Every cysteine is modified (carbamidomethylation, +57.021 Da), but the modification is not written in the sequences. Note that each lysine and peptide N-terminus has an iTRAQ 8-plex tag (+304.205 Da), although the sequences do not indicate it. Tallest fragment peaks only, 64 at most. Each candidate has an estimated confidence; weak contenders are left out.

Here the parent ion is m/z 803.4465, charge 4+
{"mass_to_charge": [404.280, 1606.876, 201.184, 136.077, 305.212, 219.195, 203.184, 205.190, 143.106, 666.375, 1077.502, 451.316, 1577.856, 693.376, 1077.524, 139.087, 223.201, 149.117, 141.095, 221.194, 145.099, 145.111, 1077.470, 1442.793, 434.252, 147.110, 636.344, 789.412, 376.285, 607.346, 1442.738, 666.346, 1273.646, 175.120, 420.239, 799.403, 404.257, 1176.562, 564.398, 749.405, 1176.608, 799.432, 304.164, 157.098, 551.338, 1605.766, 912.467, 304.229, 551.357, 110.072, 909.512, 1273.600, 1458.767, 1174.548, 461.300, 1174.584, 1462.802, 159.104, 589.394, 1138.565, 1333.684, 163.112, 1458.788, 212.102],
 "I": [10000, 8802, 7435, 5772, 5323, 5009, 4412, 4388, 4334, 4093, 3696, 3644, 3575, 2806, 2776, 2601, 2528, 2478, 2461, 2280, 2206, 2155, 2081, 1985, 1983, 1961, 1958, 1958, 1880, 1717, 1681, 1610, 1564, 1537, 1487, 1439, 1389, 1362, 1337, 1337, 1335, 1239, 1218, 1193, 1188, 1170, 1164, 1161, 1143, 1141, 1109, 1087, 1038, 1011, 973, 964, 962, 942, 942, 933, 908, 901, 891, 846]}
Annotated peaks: y1 +K 451.32, y2 +L 564.40, b1 +E 434.25, b3 +TT 636.34, b4 +Y 799.40, b6 +YD 1077.50, b7 +V 1176.56, Imm-Y 136.08, whole tag 305.21
Top candidate: ETTYYDVLGVKPNATQEELK
Posterior probability: 0.90
PTMs: only the fixed ones
Error: -0.6 ppm
Bonds covered: 7 of 19
Residues whose order the peaks leave open: Y5-D6, L8-E18

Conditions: Source species: Felis catus. Sample conditions: time: 7 days post-infection. The digest was prepared with trypsin. The data come from TripleTOF 5600.